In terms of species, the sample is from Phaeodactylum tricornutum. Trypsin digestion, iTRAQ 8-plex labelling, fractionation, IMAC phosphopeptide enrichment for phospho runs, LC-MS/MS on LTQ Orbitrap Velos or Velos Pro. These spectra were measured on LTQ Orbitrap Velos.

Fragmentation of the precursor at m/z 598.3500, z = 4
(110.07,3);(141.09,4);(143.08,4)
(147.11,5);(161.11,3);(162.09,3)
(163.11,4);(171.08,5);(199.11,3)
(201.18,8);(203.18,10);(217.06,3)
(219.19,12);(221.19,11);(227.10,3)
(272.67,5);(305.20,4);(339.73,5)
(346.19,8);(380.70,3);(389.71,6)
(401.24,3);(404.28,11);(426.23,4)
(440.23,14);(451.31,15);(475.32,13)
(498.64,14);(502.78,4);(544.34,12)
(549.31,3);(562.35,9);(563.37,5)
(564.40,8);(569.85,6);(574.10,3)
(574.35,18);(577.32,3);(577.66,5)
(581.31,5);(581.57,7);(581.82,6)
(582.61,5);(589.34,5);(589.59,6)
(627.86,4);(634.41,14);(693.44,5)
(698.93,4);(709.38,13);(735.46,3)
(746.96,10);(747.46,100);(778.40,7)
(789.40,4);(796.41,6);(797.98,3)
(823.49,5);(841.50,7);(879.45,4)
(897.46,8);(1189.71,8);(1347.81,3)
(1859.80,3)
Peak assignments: 451.31 y1; 564.40 y2; 693.44 y3; 563.37 y4^2; 634.41 y6^2; 698.93 y7^2; 747.46 y8^2; 498.64 y8^3; 797.98 y9^2; 841.50 y10^2; 404.28 b1; 475.32 b2; 562.35 b3; 709.38 b4; 796.41 b5; 897.46 b6; 544.34 b3-H2O; 778.40 b5-H2O; 879.45 b6-H2O; 143.08 int. AA; 199.11 int. TP; 227.10 int. PE
Candidate peptides:
#1 [iTRAQ8plex]-VASM[Oxidation]STPEAAK[iTRAQ8plex]ELK[iTRAQ8plex]	0.99
Formula: C83[13C]21H180N25[15N]3O32S | Error: +2.3 ppm | Order not fixed by the main ion series: none